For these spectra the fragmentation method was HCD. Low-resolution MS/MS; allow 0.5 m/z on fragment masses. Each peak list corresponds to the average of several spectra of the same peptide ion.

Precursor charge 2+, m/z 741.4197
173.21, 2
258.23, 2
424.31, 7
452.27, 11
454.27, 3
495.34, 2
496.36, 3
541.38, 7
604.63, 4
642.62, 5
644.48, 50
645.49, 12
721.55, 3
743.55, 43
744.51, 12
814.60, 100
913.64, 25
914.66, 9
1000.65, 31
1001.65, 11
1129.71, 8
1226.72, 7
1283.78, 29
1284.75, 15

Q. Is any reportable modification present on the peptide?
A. No, nothing to report.

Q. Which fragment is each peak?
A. y6 (644.48), y7 (743.55), y8 (814.60), y9 (913.64), y10 (1000.65), y11 (1129.71), y12 (1226.72), y13 (1283.78), y13^2 (642.62), b8-H2O (721.55), a5 (454.27), a6 (541.38), y6 13C (645.49), y7 13C (744.51), y9 13C (914.66), y10 13C (1001.65), y13 13C (1284.75)

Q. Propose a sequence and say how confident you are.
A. VVGPESVAVTVTPAR (99%)

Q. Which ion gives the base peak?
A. m/z 814.60 is y8: the last 8 residues (AVTVTPAR), charge 1+.

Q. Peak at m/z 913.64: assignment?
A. The peak at m/z 913.64 is the ion y9, which here means the last 9 residues (VAVTVTPAR), charge 1+.

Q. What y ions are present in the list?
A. y6, y7, y8, y9, y10, y11, y12 and y13.